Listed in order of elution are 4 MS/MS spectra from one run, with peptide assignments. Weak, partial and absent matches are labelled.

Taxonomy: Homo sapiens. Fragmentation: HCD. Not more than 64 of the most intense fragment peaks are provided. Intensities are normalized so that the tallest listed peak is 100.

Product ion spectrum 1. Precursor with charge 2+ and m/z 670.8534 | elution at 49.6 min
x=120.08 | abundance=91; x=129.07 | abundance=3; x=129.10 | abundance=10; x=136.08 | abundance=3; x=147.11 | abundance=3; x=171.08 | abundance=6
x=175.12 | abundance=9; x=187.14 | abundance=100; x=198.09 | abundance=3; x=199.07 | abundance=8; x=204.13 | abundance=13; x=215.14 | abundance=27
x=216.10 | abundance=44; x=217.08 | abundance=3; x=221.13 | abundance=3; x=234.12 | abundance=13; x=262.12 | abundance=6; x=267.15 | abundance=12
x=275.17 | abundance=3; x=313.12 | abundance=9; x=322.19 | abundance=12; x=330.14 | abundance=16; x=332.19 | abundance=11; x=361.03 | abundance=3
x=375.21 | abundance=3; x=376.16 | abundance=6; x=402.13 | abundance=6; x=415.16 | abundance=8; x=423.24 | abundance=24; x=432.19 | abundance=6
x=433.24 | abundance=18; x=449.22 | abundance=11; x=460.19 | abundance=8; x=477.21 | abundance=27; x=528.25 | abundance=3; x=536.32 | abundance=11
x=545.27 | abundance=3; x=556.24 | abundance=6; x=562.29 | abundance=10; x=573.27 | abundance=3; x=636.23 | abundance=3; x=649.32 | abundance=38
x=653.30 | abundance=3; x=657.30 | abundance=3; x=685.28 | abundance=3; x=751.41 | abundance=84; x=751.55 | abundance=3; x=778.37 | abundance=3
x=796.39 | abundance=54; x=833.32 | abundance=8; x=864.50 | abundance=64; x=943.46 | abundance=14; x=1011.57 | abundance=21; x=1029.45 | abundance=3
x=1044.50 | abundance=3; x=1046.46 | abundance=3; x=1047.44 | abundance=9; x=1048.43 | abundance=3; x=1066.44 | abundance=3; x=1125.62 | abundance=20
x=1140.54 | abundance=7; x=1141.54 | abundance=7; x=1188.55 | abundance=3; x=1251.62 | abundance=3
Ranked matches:
  TNNFITNLTFR 0.99
Molecular formula: C60H93N17O18
Error: +2.8 ppm
Matched intensity: 67%
Bond coverage: 8 of 10
Precursor neutral mass: 1339.692 Da
Fragment ions:
x=120.08 | abundance=91 | label=imm(F); x=129.07 | abundance=3 | label=n/a; x=129.10 | abundance=10 | label=n/a; x=136.08 | abundance=3 | label=n/a; x=147.11 | abundance=3 | label=n/a; x=171.08 | abundance=6 | label=n/a
x=175.12 | abundance=9 | label=y1+; x=187.14 | abundance=100 | label=int(IT-CO); x=198.09 | abundance=3 | label=b2-H2O+; x=199.07 | abundance=8 | label=b2-NH3+; x=204.13 | abundance=13 | label=n/a; x=215.14 | abundance=27 | label=int(IT)
x=216.10 | abundance=44 | label=b2+; x=217.08 | abundance=3 | label=n/a; x=221.13 | abundance=3 | label=n/a; x=234.12 | abundance=13 | label=int(NF-CO); x=262.12 | abundance=6 | label=int(NF); x=267.15 | abundance=12 | label=n/a
x=275.17 | abundance=3 | label=n/a; x=313.12 | abundance=9 | label=b3-NH3+; x=322.19 | abundance=12 | label=y2+; x=330.14 | abundance=16 | label=b3+; x=332.19 | abundance=11 | label=n/a; x=361.03 | abundance=3 | label=n/a
x=375.21 | abundance=3 | label=int(NFI); x=376.16 | abundance=6 | label=int(NNF); x=402.13 | abundance=6 | label=n/a; x=415.16 | abundance=8 | label=n/a; x=423.24 | abundance=24 | label=y3+; x=432.19 | abundance=6 | label=n/a
x=433.24 | abundance=18 | label=n/a; x=449.22 | abundance=11 | label=a4+; x=460.19 | abundance=8 | label=b4-NH3+; x=477.21 | abundance=27 | label=b4+; x=528.25 | abundance=3 | label=n/a; x=536.32 | abundance=11 | label=y4+
x=545.27 | abundance=3 | label=n/a; x=556.24 | abundance=6 | label=n/a; x=562.29 | abundance=10 | label=n/a; x=573.27 | abundance=3 | label=b5-NH3+; x=636.23 | abundance=3 | label=n/a; x=649.32 | abundance=38 | label=n/a
x=653.30 | abundance=3 | label=n/a; x=657.30 | abundance=3 | label=n/a; x=685.28 | abundance=3 | label=n/a; x=751.41 | abundance=84 | label=y6+; x=751.55 | abundance=3 | label=n/a; x=778.37 | abundance=3 | label=n/a
x=796.39 | abundance=54 | label=n/a; x=833.32 | abundance=8 | label=n/a; x=864.50 | abundance=64 | label=y7+; x=943.46 | abundance=14 | label=n/a; x=1011.57 | abundance=21 | label=y8+; x=1029.45 | abundance=3 | label=n/a
x=1044.50 | abundance=3 | label=n/a; x=1046.46 | abundance=3 | label=n/a; x=1047.44 | abundance=9 | label=n/a; x=1048.43 | abundance=3 | label=n/a; x=1066.44 | abundance=3 | label=n/a; x=1125.62 | abundance=20 | label=y9+
x=1140.54 | abundance=7 | label=n/a; x=1141.54 | abundance=7 | label=n/a; x=1188.55 | abundance=3 | label=n/a; x=1251.62 | abundance=3 | label=n/a

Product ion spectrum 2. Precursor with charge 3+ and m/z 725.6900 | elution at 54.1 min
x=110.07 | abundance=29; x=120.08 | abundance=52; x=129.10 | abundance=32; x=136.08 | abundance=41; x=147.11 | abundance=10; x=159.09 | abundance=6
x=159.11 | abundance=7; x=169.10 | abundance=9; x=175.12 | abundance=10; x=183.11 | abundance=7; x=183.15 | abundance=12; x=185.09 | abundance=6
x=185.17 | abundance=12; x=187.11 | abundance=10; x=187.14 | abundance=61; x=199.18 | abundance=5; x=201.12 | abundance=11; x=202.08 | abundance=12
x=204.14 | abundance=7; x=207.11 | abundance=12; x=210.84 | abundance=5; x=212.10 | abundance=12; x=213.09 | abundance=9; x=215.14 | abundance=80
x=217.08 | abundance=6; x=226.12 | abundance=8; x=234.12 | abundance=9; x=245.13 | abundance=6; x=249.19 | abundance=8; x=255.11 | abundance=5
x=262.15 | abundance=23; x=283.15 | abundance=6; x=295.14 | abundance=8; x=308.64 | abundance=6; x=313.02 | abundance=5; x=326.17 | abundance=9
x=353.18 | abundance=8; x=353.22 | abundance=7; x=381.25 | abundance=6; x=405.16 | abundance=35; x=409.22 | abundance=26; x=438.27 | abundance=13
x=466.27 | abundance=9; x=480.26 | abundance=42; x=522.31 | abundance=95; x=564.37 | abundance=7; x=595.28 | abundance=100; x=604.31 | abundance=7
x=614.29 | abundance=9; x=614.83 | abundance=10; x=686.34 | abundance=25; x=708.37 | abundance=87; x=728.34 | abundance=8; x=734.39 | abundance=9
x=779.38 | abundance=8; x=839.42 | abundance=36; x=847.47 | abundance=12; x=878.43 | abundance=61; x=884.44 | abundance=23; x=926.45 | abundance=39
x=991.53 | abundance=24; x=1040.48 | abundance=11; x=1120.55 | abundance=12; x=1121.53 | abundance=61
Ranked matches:
  KFFVPDISNSNSMIDAFSR 0.99
Molecular formula: C97H147N25O30S
Error: +0.7 ppm
Matched intensity: 45%
Bond coverage: 12 of 18
Precursor neutral mass: 2174.048 Da
Fragment ions:
x=110.07 | abundance=29 | label=n/a; x=120.08 | abundance=52 | label=imm(F); x=129.10 | abundance=32 | label=n/a; x=136.08 | abundance=41 | label=n/a; x=147.11 | abundance=10 | label=n/a; x=159.09 | abundance=6 | label=n/a
x=159.11 | abundance=7 | label=n/a; x=169.10 | abundance=9 | label=n/a; x=175.12 | abundance=10 | label=y1+; x=183.11 | abundance=7 | label=int(IS-H2O); x=183.15 | abundance=12 | label=n/a; x=185.09 | abundance=6 | label=int(PD-CO)
x=185.17 | abundance=12 | label=n/a; x=187.11 | abundance=10 | label=n/a; x=187.14 | abundance=61 | label=n/a; x=199.18 | abundance=5 | label=n/a; x=201.12 | abundance=11 | label=int(IS); x=202.08 | abundance=12 | label=int(SN)
x=204.14 | abundance=7 | label=n/a; x=207.11 | abundance=12 | label=n/a; x=210.84 | abundance=5 | label=n/a; x=212.10 | abundance=12 | label=n/a; x=213.09 | abundance=9 | label=int(PD); x=215.14 | abundance=80 | label=n/a
x=217.08 | abundance=6 | label=n/a; x=226.12 | abundance=8 | label=n/a; x=234.12 | abundance=9 | label=n/a; x=245.13 | abundance=6 | label=n/a; x=249.19 | abundance=8 | label=n/a; x=255.11 | abundance=5 | label=n/a
x=262.15 | abundance=23 | label=y2+; x=283.15 | abundance=6 | label=n/a; x=295.14 | abundance=8 | label=int(FF); x=308.64 | abundance=6 | label=n/a; x=313.02 | abundance=5 | label=n/a; x=326.17 | abundance=9 | label=int(PDI)
x=353.18 | abundance=8 | label=n/a; x=353.22 | abundance=7 | label=n/a; x=381.25 | abundance=6 | label=n/a; x=405.16 | abundance=35 | label=n/a; x=409.22 | abundance=26 | label=y3+; x=438.27 | abundance=13 | label=n/a
x=466.27 | abundance=9 | label=n/a; x=480.26 | abundance=42 | label=y4+; x=522.31 | abundance=95 | label=b4+; x=564.37 | abundance=7 | label=n/a; x=595.28 | abundance=100 | label=y5+; x=604.31 | abundance=7 | label=n/a
x=614.29 | abundance=9 | label=n/a; x=614.83 | abundance=10 | label=n/a; x=686.34 | abundance=25 | label=n/a; x=708.37 | abundance=87 | label=y6+; x=728.34 | abundance=8 | label=n/a; x=734.39 | abundance=9 | label=b6+
x=779.38 | abundance=8 | label=n/a; x=839.42 | abundance=36 | label=y7+; x=847.47 | abundance=12 | label=b7+; x=878.43 | abundance=61 | label=n/a; x=884.44 | abundance=23 | label=n/a; x=926.45 | abundance=39 | label=y8+
x=991.53 | abundance=24 | label=n/a; x=1040.48 | abundance=11 | label=y9+; x=1120.55 | abundance=12 | label=n/a; x=1121.53 | abundance=61 | label=n/a

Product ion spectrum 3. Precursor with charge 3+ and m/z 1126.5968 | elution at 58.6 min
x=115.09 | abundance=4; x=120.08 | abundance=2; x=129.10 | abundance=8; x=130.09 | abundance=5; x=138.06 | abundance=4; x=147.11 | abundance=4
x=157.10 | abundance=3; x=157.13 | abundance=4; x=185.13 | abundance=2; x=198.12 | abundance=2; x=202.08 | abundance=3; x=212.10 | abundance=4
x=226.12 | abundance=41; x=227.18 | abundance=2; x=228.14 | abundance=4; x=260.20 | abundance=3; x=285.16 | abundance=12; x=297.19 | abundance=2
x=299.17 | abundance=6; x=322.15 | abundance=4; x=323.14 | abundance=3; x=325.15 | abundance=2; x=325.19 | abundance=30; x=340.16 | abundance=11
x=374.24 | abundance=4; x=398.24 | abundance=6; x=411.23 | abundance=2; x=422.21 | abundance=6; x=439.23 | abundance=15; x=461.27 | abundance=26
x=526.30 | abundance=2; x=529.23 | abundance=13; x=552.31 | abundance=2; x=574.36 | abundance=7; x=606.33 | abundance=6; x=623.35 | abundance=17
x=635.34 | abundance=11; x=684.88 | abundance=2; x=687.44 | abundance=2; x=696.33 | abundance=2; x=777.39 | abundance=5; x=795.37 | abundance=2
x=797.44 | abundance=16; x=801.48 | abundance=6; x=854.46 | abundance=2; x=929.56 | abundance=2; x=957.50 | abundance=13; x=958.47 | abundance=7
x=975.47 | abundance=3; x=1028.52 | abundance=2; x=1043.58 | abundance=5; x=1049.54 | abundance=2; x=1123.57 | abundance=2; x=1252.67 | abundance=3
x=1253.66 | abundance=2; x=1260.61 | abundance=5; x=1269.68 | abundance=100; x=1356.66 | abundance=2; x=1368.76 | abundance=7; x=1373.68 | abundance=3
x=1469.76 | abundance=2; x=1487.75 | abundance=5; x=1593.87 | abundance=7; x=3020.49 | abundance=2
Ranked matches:
  GVQLQDNGYN(+0.98)GLLIAINPQVPENQNLISNIK 0.80
  GVQLQDN(+0.98)GYNGLLIAINPQVPENQNLISNIK 0.15
Precursor neutral mass: 3376.769 Da
Fragment ions, assuming the first:
x=115.09 | abundance=4 | label=n/a; x=120.08 | abundance=2 | label=n/a; x=129.10 | abundance=8 | label=a2+; x=130.09 | abundance=5 | label=y1-NH3+; x=138.06 | abundance=4 | label=n/a; x=147.11 | abundance=4 | label=y1+
x=157.10 | abundance=3 | label=b2+; x=157.13 | abundance=4 | label=int(IA-CO); x=185.13 | abundance=2 | label=int(IA); x=198.12 | abundance=2 | label=int(PQ-CO); x=202.08 | abundance=3 | label=int(SN); x=212.10 | abundance=4 | label=int(NP)
x=226.12 | abundance=41 | label=int(PQ); x=227.18 | abundance=2 | label=int(LL); x=228.14 | abundance=4 | label=int(VQ); x=260.20 | abundance=3 | label=y2+; x=285.16 | abundance=12 | label=b3+; x=297.19 | abundance=2 | label=n/a
x=299.17 | abundance=6 | label=int(AIN); x=322.15 | abundance=4 | label=n/a; x=323.14 | abundance=3 | label=n/a; x=325.15 | abundance=2 | label=n/a; x=325.19 | abundance=30 | label=int(INP); x=340.16 | abundance=11 | label=int(NPQ)
x=374.24 | abundance=4 | label=y3+; x=398.24 | abundance=6 | label=b4+; x=411.23 | abundance=2 | label=n/a; x=422.21 | abundance=6 | label=n/a; x=439.23 | abundance=15 | label=int(NPQV); x=461.27 | abundance=26 | label=y4+
x=526.30 | abundance=2 | label=b5+; x=529.23 | abundance=13 | label=n/a; x=552.31 | abundance=2 | label=n/a; x=574.36 | abundance=7 | label=y5+; x=606.33 | abundance=6 | label=n/a; x=623.35 | abundance=17 | label=n/a
x=635.34 | abundance=11 | label=y11++; x=684.88 | abundance=2 | label=y12++; x=687.44 | abundance=2 | label=y6+; x=696.33 | abundance=2 | label=int(PENQNL); x=777.39 | abundance=5 | label=n/a; x=795.37 | abundance=2 | label=b8-NH3+
x=797.44 | abundance=16 | label=y14++; x=801.48 | abundance=6 | label=y7+; x=854.46 | abundance=2 | label=y15++; x=929.56 | abundance=2 | label=y8+; x=957.50 | abundance=13 | label=n/a; x=958.47 | abundance=7 | label=n/a
x=975.47 | abundance=3 | label=n/a; x=1028.52 | abundance=2 | label=n/a; x=1043.58 | abundance=5 | label=y9+; x=1049.54 | abundance=2 | label=n/a; x=1123.57 | abundance=2 | label=n/a; x=1252.67 | abundance=3 | label=y11-NH3+
x=1253.66 | abundance=2 | label=n/a; x=1260.61 | abundance=5 | label=b12+; x=1269.68 | abundance=100 | label=y11+; x=1356.66 | abundance=2 | label=b13-NH3+; x=1368.76 | abundance=7 | label=y12+; x=1373.68 | abundance=3 | label=b13+
x=1469.76 | abundance=2 | label=n/a; x=1487.75 | abundance=5 | label=n/a; x=1593.87 | abundance=7 | label=y14+; x=3020.49 | abundance=2 | label=n/a

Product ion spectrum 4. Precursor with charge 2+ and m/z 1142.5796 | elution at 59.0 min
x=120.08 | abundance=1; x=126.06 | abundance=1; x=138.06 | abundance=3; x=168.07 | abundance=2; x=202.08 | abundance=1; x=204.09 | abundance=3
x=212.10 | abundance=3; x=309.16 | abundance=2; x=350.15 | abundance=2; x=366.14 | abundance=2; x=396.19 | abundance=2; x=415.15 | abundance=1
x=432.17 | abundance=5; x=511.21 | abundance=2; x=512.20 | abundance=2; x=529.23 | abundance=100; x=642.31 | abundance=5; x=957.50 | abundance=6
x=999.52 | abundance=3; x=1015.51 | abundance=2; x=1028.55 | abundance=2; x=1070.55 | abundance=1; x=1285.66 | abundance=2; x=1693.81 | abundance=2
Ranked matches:
  NSLQSAVSN(+0.98)IAQAPLFIPPNSD 0.45
  NSLQ(+0.98)SAVSNIAQAPLFIPPNSD 0.35
Precursor neutral mass: 2283.145 Da
Fragment ions, assuming the first:
x=120.08 | abundance=1 | label=imm(F); x=126.06 | abundance=1 | label=n/a; x=138.06 | abundance=3 | label=n/a; x=168.07 | abundance=2 | label=n/a; x=202.08 | abundance=1 | label=b2+; x=204.09 | abundance=3 | label=n/a
x=212.10 | abundance=3 | label=int(PN); x=309.16 | abundance=2 | label=int(PPN); x=350.15 | abundance=2 | label=n/a; x=366.14 | abundance=2 | label=n/a; x=396.19 | abundance=2 | label=int(PPNS); x=415.15 | abundance=1 | label=y4-NH3+
x=432.17 | abundance=5 | label=y4+; x=511.21 | abundance=2 | label=y5-H2O+; x=512.20 | abundance=2 | label=y5-NH3+; x=529.23 | abundance=100 | label=y5+; x=642.31 | abundance=5 | label=y6+; x=957.50 | abundance=6 | label=n/a
x=999.52 | abundance=3 | label=y9+; x=1015.51 | abundance=2 | label=b10+; x=1028.55 | abundance=2 | label=n/a; x=1070.55 | abundance=1 | label=y10+; x=1285.66 | abundance=2 | label=n/a; x=1693.81 | abundance=2 | label=n/a